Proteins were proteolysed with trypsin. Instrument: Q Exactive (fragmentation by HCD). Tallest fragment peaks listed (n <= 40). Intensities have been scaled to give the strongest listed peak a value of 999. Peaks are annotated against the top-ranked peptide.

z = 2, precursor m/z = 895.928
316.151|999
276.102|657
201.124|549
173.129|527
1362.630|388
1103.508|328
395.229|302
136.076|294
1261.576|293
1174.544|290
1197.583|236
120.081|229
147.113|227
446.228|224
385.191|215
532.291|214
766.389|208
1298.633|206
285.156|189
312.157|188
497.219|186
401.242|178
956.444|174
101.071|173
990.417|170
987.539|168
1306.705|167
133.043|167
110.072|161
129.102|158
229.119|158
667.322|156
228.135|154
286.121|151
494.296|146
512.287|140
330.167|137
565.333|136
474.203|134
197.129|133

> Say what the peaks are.
147.11 y1; 395.23 y3; 494.30 y4; 565.33 y5; 956.44 y8; 1103.51 y9; 1174.54 y10; 1261.58 y11; 1362.63 y12; 201.12 b2; 316.15 b3; 129.10 y1-H2O; 1197.58 y11-CH4SO; 1298.63 y12-CH4SO; 173.13 a2; 229.12 internal ID; 312.16 internal DIT-H2O; 330.17 internal DIT; 120.08 immonium F

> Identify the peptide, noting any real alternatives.
SIDITSAFDM[+15.9949]EAVTFK, probability 99%